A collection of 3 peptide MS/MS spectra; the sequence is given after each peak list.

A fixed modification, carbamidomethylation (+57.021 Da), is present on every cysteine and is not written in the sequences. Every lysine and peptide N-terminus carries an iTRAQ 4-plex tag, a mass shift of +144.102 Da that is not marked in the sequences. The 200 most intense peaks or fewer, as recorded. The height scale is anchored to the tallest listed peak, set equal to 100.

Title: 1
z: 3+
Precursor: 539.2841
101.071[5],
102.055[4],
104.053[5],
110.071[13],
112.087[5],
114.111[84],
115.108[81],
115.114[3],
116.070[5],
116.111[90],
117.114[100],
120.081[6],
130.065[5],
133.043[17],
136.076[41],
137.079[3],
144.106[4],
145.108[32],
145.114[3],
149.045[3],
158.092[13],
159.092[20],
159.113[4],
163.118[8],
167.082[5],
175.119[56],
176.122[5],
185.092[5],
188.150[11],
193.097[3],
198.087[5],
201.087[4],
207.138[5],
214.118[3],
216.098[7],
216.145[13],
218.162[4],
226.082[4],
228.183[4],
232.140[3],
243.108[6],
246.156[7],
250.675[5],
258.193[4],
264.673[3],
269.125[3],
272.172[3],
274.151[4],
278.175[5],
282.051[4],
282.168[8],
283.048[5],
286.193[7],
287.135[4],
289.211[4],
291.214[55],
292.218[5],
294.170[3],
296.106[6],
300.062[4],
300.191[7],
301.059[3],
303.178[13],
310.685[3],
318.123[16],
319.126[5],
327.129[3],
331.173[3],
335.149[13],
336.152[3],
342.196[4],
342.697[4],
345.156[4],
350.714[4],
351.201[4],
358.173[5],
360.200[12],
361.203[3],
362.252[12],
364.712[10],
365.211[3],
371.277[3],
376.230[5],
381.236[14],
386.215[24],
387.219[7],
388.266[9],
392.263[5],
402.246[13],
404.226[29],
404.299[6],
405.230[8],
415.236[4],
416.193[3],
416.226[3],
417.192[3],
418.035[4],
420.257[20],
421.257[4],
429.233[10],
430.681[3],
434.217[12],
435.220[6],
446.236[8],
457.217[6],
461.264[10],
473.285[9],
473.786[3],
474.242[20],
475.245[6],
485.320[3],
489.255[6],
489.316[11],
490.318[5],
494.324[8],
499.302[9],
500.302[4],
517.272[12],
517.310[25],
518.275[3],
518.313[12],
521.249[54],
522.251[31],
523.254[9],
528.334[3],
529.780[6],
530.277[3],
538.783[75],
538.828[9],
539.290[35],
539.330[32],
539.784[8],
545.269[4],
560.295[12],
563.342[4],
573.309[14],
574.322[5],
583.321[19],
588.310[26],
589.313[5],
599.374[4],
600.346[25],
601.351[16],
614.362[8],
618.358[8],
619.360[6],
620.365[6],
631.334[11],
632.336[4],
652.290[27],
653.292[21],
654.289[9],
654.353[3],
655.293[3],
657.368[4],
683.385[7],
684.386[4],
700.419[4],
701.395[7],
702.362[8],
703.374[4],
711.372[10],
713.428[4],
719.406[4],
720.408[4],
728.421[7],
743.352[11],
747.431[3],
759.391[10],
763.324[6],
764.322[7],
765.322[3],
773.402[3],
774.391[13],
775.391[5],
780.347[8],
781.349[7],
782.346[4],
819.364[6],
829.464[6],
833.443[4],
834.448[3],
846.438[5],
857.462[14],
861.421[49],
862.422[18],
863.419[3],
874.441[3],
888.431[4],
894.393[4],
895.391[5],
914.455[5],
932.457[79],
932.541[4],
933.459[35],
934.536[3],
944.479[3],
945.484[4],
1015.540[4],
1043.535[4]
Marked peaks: y1 (175.12), y2 (232.14), y3 (360.20), y4 (474.24), y5 (573.31), y6 (759.39), y7 (888.43), b3 (528.33), b3^2 (264.67), b4 (599.37), b4^2 (300.19), b5 (728.42), b5^2 (364.71), b6 (857.46), b6^2 (429.23), b7 (1043.54), y1-NH3 (158.09), y4-NH3 (457.22), a5 (700.42), a6 (829.46), a7 (1015.54), immonium Q (101.07), immonium E (102.06), immonium R-NH3 (112.09), immonium W (159.09), whole tag (145.11), tag reporter (114.11), tag reporter (115.11), tag reporter (115.11), tag reporter (116.11), tag reporter (117.11), y1 13C (176.12), y3 13C (361.20), b5^2 13C (365.21), y4 13C (475.25)
Assignment: RQVAEEWVNQGR 0.99
Calculated monoisotopic mass: 1614.8348 Da | Organism: Mus musculus | Order taken from the database: R1-V3

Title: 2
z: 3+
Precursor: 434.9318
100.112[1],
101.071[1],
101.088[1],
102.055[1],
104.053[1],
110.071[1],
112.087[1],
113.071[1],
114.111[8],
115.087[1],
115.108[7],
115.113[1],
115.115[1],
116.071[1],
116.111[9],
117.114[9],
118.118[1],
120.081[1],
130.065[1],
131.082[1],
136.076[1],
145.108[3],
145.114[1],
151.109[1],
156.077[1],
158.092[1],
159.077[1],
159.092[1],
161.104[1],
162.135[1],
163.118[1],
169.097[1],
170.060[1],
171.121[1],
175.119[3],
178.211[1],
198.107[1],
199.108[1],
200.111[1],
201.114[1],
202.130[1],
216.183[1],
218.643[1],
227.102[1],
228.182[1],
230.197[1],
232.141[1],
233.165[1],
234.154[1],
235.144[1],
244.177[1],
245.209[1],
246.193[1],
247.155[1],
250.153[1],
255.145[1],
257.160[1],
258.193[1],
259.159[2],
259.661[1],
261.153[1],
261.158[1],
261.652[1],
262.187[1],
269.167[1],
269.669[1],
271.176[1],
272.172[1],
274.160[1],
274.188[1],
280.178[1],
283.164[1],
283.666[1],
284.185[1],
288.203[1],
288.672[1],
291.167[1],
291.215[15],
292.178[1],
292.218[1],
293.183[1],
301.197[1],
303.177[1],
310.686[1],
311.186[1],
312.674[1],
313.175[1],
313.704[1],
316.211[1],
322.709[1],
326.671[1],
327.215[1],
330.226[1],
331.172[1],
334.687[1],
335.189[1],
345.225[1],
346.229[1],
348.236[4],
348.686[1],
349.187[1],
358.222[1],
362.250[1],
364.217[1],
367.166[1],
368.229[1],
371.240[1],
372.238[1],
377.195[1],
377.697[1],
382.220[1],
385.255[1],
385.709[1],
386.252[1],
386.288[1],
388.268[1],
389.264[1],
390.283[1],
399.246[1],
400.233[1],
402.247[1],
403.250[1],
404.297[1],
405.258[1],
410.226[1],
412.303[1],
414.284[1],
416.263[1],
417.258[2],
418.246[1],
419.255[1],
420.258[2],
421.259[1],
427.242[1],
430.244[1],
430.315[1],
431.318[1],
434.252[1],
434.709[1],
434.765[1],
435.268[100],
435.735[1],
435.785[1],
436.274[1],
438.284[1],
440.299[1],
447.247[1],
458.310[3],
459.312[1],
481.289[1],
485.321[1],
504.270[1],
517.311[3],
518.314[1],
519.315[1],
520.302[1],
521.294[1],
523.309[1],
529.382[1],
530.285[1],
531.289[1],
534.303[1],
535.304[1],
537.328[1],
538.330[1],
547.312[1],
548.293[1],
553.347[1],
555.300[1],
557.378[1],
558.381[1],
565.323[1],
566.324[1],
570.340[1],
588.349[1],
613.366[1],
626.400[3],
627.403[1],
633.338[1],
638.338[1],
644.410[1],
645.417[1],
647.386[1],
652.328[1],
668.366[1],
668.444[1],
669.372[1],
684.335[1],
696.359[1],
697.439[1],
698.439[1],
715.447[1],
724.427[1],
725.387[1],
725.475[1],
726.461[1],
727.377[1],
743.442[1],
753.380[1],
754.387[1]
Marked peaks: y1 (291.22), y2 (420.26), y3 (517.31), y3^2 (259.16), y4 (588.35), b1 (244.18), b2 (345.23), b3 (458.31), b4 (557.38), b5 (644.41), b6 (715.45), y1-NH3 (274.19), y2-H2O (402.25), y3-H2O^2 (250.15), y4-H2O (570.34), b2-H2O (327.22), b3-H2O (440.30), b5-H2O (626.40), b6-H2O (697.44), a1 (216.18), a3 (430.32), a4 (529.38), internal-SA-CO (131.08), internal-SA (159.08), internal-AP (169.10), internal-PE-CO (199.11), internal-PE (227.10), immonium E (102.06), whole tag (145.11), tag reporter (114.11), tag reporter (115.11), tag reporter (115.11), tag reporter (115.12), tag reporter (116.11), tag reporter (117.11), tag reporter 13C (118.12), y3^2 13C (259.66), y1 13C (292.22), b2 13C (346.23), y2-H2O 13C (403.25), y2 13C (421.26), a3 13C (431.32), b3 13C (459.31), y3 13C (518.31), y3 13C2 (519.32), b4 13C (558.38), b5-H2O 13C (627.40), b5 13C (645.42), b6-H2O 13C (698.44)
Assignment: VTLVSAAPEK 0.99
Calculated monoisotopic mass: 1301.7798 Da | Organism: Mus musculus | Order taken from the database: none

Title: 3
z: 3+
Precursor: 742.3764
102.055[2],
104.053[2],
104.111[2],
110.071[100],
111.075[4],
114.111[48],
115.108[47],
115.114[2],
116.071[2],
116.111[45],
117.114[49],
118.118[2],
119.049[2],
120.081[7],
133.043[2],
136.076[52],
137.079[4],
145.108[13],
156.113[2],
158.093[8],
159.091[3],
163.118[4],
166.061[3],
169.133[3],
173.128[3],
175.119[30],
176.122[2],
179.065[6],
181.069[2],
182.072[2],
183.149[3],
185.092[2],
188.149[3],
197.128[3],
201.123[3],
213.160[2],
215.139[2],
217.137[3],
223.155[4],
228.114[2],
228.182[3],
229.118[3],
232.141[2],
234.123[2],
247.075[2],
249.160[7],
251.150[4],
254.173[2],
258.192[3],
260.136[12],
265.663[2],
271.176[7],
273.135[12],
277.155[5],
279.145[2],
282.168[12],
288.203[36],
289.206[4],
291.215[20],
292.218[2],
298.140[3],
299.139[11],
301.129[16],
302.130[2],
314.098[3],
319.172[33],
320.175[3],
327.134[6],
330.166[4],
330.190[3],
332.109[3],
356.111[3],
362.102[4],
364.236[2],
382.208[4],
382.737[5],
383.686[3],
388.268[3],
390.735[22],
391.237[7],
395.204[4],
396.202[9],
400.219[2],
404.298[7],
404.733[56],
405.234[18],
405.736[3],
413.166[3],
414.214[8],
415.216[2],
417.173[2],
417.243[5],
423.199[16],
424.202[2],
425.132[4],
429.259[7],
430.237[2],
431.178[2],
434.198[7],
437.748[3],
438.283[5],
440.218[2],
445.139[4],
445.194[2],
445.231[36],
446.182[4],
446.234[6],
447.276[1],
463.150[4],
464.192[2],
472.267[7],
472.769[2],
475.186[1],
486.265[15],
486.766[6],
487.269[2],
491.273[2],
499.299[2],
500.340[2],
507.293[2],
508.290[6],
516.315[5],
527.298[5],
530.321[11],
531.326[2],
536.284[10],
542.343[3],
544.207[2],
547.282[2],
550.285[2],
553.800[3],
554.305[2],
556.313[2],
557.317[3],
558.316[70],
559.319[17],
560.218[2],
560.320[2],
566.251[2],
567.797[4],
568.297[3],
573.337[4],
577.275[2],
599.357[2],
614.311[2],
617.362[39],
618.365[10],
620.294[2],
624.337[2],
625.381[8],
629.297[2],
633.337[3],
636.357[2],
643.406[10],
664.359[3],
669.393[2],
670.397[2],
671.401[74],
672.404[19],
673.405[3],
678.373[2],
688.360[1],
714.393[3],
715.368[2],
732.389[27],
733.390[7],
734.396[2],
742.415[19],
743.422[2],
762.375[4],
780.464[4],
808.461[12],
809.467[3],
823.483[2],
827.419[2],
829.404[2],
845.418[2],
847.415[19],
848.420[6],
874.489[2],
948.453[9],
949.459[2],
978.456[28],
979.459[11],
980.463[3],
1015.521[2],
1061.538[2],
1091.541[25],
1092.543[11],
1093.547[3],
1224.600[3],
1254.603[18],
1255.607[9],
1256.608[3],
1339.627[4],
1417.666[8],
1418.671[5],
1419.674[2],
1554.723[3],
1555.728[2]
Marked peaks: y1 (175.12), y2 (288.20), y3 (417.24), y4 (516.32), y5 (617.36), y6 (732.39), y7 (847.42), y8 (978.46), y9 (1091.54), y10 (1254.60), y11 (1417.67), y12 (1554.72), b1 (282.17), b2 (445.23), b3 (558.32), b4 (671.40), b5 (808.46), b5^2 (404.73), b6^2 (486.27), b7^2 (567.80), b8^2 (624.34), y1-NH3 (158.09), y2-NH3 (271.18), y3-NH3 (400.22), y5-H2O (599.36), y6-NH3 (715.37), y7-H2O (829.40), a1 (254.17), a3 (530.32), a4 (643.41), a5 (780.46), internal-TV-CO (173.13), internal-TV (201.12), internal-IH-CO (223.16), internal-VE (229.12), internal-MD (247.08), internal-YI-CO (249.16), internal-IH (251.15), internal-HY-CO (273.14), internal-YI (277.16), internal-YY-CO (299.14), internal-HY (301.13), internal-DDT-H2O (314.10), internal-YY (327.13), internal-TVE (330.17), internal-DDT (332.11), internal-MDD (362.10), internal-IIH (364.24), internal-IHY (414.21), internal-DDTV (431.18), internal-YYL (440.22), internal-DTVE (445.19), internal-MDDT (463.15), internal-HYY (464.19), internal-LMDD (475.19), internal-YIIH (527.30), internal-IHYY (577.28), immonium E (102.06), immonium M (104.05), immonium H (110.07), immonium Y (136.08), whole tag (145.11), tag reporter (114.11), tag reporter (115.11), tag reporter (115.11), tag reporter (116.11), tag reporter (117.11), immonium H 13C (111.08), tag reporter 13C (118.12), immonium Y 13C (137.08), y1 13C (176.12), y2 13C (289.21), internal-HY 13C (302.13), b5^2 13C (405.23), b5^2 13C2 (405.74), internal-IHY 13C (415.22), b2 13C (446.23), b6^2 13C (486.77), b6^2 13C2 (487.27), a3 13C (531.33), b3 13C (559.32), b3 13C2 (560.32), b7^2 13C (568.30), y5 13C (618.37), b4 13C (672.40), b4 13C2 (673.41), y6 13C (733.39), y6 13C2 (734.40), b5 13C (809.47), y7 13C (848.42), y8 13C (979.46), y8 13C2 (980.46), y9 13C (1092.54), y9 13C2 (1093.55), y10 13C (1255.61), y10 13C2 (1256.61), y11 13C (1418.67), y11 13C2 (1419.67), y12 13C (1555.73)
Assignment: HYIIHYYLMDDTVEIR 0.99
Calculated monoisotopic mass: 2224.1109 Da | Organism: Mus musculus | Order taken from the database: none

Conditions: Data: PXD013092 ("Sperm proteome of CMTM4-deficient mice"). The sample originates from Mus musculus. Experimental condition: material: sperm; itraq mix: Cmtm4 knockout and wild type. Proteolytic enzyme: trypsin. Measured on Q Exactive.